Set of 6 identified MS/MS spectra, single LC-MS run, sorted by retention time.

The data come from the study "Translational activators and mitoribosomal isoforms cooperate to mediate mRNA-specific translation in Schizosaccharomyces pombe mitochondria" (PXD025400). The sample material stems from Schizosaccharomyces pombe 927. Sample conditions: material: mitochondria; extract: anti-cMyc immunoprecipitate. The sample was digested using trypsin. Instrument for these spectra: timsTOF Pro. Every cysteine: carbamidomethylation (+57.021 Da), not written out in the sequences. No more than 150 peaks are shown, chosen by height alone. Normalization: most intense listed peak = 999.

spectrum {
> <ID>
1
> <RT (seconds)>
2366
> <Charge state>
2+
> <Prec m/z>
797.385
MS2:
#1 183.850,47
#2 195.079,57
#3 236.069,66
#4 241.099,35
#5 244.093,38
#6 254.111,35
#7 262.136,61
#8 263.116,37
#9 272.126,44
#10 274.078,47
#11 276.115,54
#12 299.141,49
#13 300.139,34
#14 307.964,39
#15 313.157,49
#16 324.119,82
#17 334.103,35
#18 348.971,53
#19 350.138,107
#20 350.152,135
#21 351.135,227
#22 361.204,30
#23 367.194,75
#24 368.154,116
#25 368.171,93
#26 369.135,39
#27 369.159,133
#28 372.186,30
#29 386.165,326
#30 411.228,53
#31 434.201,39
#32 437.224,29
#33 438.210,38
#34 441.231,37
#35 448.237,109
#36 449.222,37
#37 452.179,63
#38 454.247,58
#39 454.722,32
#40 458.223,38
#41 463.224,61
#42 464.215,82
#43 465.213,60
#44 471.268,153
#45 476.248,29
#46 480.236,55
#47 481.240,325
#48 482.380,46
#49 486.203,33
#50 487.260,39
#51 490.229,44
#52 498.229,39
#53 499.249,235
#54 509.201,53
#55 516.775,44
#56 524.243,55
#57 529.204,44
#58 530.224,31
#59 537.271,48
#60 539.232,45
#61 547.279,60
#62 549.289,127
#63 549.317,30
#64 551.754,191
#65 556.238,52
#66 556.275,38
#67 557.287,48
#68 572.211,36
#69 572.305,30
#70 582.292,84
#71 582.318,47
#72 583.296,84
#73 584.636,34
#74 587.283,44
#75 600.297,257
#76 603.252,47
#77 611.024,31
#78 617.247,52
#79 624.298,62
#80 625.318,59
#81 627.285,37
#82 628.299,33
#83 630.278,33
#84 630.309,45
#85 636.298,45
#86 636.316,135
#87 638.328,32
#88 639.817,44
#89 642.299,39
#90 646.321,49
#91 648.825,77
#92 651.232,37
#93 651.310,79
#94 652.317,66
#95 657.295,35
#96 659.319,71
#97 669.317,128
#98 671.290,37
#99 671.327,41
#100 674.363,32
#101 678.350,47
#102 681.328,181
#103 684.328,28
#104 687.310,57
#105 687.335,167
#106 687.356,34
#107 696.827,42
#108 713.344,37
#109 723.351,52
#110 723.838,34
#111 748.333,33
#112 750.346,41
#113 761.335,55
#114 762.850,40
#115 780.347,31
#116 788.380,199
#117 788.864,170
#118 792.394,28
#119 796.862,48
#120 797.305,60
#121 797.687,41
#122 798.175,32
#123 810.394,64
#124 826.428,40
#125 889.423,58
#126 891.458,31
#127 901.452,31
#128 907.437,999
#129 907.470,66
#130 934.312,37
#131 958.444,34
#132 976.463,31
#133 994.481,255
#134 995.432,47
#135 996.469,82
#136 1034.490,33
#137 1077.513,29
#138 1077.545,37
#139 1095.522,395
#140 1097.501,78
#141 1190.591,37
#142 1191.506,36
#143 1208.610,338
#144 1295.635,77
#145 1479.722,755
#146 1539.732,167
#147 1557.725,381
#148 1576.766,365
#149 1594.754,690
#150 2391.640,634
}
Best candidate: NPSSLTSPSSSTSVDK (secure, 99%)
Molecular formula: C64H108N18O29
Intensity explained: 42%
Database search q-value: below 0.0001
Interpreted peaks:
907.437  y9
1479.722  y15
1095.522  y11
1208.610  y12
386.165  b4
481.240  b5-H2O
600.297  b6
994.481  y10
499.249  b5
788.380  precursor-H2O²⁺
788.864  precursor-NH3²⁺
687.335  b7
636.316  y6
669.317  b7-H2O
549.289  y5
368.154  b4-H2O
448.237  y4
582.292  b6-H2O
1295.635  y13
810.394  y8
262.136  y2
889.423  y9-H2O
195.079  b2-NH3
723.351  y7
299.141  b3
272.126  PSS internal
639.817  y13-NH3²⁺
369.135  b4-NH3
1190.591  y12-H2O
958.444  b10
976.463  y10-H2O
361.204  y3
572.305  a6
1077.513  y11-H2O

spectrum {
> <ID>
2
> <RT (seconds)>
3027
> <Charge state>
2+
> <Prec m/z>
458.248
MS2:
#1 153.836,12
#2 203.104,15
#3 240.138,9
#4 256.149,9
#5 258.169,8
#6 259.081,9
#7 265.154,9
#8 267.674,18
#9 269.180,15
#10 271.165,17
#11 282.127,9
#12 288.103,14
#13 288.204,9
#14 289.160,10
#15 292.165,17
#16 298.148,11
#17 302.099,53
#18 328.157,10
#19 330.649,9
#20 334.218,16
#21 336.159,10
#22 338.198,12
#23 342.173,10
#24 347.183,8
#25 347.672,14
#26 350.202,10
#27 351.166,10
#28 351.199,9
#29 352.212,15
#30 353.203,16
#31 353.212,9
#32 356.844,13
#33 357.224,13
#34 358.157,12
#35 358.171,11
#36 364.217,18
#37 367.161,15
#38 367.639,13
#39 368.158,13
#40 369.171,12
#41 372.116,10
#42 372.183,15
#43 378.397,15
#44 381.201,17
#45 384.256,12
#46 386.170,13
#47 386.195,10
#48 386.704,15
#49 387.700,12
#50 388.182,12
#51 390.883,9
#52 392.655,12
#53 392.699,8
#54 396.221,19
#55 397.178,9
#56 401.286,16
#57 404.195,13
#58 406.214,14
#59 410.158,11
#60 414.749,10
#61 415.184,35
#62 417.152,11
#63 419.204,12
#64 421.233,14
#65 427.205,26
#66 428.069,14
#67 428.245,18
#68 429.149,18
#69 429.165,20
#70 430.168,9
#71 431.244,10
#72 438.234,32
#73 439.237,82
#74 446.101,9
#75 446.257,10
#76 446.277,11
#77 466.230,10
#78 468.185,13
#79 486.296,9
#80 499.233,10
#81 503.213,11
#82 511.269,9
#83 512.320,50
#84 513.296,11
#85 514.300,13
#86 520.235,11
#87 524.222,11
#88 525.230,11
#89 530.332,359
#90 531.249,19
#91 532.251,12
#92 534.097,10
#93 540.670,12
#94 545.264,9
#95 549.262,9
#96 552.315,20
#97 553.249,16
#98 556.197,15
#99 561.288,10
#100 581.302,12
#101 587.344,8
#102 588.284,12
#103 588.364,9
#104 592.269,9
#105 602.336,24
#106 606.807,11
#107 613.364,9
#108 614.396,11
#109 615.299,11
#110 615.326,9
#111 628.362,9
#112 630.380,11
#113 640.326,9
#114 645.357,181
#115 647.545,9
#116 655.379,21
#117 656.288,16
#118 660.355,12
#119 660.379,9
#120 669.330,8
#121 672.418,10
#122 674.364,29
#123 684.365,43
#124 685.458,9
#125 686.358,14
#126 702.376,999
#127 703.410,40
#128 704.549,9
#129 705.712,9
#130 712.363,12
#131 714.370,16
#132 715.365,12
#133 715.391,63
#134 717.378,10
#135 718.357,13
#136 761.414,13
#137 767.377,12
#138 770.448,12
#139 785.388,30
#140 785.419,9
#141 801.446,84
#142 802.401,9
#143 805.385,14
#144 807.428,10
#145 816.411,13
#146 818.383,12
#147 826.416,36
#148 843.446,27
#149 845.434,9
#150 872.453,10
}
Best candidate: GGVGDELIR (secure, 99%)
Molecular formula: C38H66N12O14
Intensity explained: 50%
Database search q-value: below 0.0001
Interpreted peaks:
702.376  y6
530.332  y4
645.357  y5
801.446  y7
302.099  GDE internal
512.320  y4-H2O
684.365  y6-H2O
415.184  GDEL internal
401.286  y3
386.170  b5
368.158  b5-H2O
384.256  y3-NH3
358.171  a5
513.296  y4-NH3
288.204  y2

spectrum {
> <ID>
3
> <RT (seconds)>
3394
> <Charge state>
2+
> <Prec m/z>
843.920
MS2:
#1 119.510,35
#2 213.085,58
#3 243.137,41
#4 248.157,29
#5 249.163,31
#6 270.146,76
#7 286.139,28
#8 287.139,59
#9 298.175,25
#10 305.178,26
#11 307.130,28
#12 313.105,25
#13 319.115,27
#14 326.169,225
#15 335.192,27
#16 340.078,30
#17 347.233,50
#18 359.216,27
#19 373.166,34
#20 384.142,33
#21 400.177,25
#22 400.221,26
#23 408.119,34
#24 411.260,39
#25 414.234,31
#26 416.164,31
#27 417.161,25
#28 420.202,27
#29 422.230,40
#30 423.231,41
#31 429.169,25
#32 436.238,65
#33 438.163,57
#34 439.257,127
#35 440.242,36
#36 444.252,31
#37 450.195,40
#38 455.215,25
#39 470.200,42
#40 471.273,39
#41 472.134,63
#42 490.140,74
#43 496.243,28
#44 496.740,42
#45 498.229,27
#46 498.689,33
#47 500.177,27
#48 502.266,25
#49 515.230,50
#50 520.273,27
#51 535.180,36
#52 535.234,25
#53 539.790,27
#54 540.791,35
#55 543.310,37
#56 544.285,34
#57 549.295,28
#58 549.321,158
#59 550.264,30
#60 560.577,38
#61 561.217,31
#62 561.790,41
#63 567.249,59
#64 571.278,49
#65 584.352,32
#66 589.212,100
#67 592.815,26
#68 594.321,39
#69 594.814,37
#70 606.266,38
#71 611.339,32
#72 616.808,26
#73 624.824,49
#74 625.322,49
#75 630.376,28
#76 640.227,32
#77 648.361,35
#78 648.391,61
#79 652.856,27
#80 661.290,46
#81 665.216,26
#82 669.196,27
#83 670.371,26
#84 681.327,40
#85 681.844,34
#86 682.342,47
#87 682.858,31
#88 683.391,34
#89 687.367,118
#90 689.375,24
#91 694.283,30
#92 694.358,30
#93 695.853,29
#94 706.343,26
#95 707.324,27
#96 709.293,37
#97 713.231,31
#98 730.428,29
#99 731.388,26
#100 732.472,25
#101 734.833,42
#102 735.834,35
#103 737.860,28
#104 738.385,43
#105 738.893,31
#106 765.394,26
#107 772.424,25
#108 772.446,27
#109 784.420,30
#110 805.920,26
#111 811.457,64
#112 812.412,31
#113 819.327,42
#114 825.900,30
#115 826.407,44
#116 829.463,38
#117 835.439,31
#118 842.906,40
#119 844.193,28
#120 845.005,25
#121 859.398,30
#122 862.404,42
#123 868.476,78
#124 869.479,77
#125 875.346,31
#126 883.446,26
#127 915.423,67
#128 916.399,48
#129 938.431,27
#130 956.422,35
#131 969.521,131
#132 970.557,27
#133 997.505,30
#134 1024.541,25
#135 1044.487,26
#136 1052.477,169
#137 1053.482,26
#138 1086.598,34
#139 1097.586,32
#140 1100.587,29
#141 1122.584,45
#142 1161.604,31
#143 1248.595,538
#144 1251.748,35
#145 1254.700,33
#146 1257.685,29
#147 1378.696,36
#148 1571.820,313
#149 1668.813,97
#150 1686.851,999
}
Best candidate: DPLLPVHGEGPESPSR (probable, 90%)
Molecular formula: C73H115N21O25
Intensity explained: 35%
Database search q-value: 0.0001
Interpreted peaks:
1686.851  precursor
1248.595  y12
1571.820  y15
326.169  b3
1052.477  y10
439.257  b4
915.423  y9
811.457  b8-H2O
213.085  b2
411.260  a4
829.463  b8
997.505  b10-H2O
772.446  b7
1053.482  y10 M+1
298.175  a3

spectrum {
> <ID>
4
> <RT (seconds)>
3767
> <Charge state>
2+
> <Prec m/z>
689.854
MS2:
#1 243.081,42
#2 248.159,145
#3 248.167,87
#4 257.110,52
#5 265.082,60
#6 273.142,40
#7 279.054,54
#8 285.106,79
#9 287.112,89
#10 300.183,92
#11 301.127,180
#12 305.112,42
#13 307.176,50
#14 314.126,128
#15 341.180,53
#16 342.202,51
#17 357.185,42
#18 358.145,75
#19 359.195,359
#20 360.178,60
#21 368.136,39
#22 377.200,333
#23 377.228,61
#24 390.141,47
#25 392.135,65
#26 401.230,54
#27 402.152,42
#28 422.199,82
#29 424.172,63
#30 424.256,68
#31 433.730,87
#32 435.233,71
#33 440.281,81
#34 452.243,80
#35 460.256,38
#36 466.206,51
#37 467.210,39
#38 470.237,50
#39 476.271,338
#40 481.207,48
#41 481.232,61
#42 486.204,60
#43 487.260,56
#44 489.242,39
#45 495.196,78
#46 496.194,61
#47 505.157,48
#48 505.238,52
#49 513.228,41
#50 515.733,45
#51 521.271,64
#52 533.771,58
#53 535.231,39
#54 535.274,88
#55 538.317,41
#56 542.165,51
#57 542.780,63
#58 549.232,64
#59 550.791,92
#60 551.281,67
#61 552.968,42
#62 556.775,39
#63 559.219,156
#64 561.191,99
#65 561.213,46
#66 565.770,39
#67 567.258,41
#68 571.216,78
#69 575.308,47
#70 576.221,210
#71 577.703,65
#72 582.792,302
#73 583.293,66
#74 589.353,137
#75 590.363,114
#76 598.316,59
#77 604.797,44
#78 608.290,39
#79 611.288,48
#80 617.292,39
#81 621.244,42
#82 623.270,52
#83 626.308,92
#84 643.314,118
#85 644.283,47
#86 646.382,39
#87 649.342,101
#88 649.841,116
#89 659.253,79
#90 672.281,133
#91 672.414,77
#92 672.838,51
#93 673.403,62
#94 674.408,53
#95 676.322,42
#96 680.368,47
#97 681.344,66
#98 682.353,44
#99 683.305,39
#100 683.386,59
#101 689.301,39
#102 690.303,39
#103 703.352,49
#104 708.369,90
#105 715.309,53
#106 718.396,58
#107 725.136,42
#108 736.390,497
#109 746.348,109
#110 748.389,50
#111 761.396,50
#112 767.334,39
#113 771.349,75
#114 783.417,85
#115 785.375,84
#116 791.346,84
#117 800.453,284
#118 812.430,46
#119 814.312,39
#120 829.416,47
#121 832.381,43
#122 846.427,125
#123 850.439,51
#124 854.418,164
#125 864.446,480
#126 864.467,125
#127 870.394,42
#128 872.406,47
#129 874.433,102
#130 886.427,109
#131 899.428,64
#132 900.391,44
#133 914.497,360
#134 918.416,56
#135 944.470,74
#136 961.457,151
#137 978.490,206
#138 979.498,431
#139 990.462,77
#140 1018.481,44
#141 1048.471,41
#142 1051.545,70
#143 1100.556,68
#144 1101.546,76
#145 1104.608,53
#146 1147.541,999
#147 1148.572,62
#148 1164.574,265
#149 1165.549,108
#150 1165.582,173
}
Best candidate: TIWNQM[Oxidation]LVETK (secure, 99%)
Molecular formula: C61H99N15O19S
Intensity explained: 41%
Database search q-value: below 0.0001
Interpreted peaks:
1147.541  y9-NH3
736.390  y6
864.446  y7
914.497  y8-CH4SO
359.195  y3-H2O
476.271  y4
377.200  y3
582.792  y9²⁺
800.453  y7-CH4SO
1164.574  y9
576.221  WNQM[Oxidation] internal
978.490  y8
1165.582  y9 M+1
961.457  y8-NH3
248.159  y2
589.353  y5
846.427  y7-H2O
643.314  b5
550.791  y9-CH4SO²⁺
681.344  precursor-NH3²⁺
583.293  y9²⁺ M+1
481.232  y8-NH3²⁺
360.178  y3-NH3
342.202  LVE internal
390.141  NQM[Oxidation] internal

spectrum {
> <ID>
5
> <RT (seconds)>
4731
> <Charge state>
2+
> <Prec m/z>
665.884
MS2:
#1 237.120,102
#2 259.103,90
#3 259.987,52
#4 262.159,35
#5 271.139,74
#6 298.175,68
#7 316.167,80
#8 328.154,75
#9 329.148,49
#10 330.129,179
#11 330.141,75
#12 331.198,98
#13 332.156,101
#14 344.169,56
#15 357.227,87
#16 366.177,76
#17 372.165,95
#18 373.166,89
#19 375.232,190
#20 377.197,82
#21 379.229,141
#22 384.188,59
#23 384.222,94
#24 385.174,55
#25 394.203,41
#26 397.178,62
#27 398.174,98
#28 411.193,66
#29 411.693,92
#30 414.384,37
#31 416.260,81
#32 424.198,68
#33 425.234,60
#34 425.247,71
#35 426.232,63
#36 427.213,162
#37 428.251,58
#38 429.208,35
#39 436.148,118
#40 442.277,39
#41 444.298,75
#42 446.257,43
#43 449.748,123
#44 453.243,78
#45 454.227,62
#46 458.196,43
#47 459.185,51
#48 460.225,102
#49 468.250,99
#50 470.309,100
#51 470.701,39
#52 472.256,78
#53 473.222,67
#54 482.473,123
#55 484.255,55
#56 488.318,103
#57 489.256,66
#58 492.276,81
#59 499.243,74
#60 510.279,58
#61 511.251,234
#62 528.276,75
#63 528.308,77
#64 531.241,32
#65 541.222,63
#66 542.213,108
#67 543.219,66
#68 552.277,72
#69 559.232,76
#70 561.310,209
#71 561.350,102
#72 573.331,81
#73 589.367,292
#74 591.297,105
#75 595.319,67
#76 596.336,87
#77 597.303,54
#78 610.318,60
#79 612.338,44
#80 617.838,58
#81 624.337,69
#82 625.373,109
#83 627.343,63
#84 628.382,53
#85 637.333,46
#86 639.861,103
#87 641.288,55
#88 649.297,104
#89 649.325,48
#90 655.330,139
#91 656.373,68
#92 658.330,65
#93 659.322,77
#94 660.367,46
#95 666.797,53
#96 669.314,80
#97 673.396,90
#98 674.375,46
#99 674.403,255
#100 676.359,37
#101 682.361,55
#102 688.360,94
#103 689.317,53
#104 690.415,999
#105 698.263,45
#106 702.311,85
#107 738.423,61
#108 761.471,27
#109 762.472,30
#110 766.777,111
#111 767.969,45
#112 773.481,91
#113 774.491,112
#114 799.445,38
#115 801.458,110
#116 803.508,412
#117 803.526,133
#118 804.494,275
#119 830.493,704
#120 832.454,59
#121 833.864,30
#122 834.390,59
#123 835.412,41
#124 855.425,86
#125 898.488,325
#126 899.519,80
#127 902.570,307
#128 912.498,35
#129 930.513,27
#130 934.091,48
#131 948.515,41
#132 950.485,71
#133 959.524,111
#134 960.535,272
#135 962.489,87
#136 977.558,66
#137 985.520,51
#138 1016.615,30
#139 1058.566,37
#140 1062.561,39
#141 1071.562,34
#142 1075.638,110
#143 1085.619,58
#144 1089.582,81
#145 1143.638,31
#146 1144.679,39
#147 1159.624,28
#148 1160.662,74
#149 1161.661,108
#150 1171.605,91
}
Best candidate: GISGNVITTIISR (secure, 99%)
Molecular formula: C57H103N17O19
Intensity explained: 25%
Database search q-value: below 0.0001
Interpreted peaks:
690.415  y6
803.508  y7
902.570  y8
589.367  y5
511.251  b6-NH3
375.232  y3
488.318  y4
470.309  y4-H2O
384.222  GNVI internal
259.103  SGN internal
673.396  y6-NH3
357.227  y3-H2O
528.308  y10-H2O²⁺
528.276  b6
271.139  GNV internal
1160.662  y11
624.337  b7-NH3
411.193  b5-H2O
428.251  NVIT internal
429.208  b5
1143.638  y11-NH3
1016.615  y9
Probably mixed in: TAAEEGVISLWR/2 at m/z 666.35, with b6 559.232, y5 674.403, y7 830.493, y8 959.524

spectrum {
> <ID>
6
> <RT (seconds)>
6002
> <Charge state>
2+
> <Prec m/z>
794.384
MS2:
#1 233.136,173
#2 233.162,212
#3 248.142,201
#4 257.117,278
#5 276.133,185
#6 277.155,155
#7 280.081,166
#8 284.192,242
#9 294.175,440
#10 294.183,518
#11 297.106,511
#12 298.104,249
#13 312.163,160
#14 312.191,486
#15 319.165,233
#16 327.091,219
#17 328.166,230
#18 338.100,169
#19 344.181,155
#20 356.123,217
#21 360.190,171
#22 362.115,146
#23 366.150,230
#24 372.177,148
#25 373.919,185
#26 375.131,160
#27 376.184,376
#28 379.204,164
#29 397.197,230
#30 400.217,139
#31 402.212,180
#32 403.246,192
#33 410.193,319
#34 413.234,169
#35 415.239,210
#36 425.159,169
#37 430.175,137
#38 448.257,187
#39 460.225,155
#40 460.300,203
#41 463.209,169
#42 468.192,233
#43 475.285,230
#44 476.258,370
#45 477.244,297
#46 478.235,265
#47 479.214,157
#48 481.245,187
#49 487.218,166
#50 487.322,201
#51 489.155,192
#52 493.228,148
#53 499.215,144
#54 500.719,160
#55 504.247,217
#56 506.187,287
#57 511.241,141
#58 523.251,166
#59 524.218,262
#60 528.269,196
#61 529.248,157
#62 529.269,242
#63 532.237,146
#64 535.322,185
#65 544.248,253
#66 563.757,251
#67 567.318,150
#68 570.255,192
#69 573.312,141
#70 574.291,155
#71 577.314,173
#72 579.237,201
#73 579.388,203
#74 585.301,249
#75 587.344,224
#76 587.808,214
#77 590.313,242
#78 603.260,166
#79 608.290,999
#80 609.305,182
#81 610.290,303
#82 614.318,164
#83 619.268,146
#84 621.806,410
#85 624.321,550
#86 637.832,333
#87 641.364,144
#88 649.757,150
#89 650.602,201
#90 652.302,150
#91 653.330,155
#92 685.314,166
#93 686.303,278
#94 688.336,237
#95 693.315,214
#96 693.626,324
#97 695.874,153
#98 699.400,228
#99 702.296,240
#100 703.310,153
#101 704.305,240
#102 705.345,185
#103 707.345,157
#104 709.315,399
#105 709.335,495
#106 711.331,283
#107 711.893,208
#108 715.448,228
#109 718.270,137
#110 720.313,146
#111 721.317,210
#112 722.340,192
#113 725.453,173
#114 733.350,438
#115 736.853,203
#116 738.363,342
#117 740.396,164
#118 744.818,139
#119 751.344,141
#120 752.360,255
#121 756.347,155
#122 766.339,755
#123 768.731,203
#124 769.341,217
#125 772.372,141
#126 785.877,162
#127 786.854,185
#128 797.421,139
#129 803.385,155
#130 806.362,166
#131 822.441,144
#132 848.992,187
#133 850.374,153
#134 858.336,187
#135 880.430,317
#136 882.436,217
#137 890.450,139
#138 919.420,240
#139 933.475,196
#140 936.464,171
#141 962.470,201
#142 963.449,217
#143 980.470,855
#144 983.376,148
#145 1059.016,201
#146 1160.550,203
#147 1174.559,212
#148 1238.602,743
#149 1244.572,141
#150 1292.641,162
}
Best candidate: FIDQFDLTPTLYD (secure, 99%)
Molecular formula: C75H106N14O24
Intensity explained: 17%
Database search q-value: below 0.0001
Interpreted peaks:
608.290  y5
980.470  b8
766.339  b6
297.106  y2
709.335  y6
376.184  b3
410.193  y3
504.247  b4
963.449  b8-NH3
233.162  a2
1160.550  b10-H2O
962.470  b8-H2O
487.218  b4-NH3
785.877  precursor-NH3²⁺
493.228  y4-H2O
511.241  y4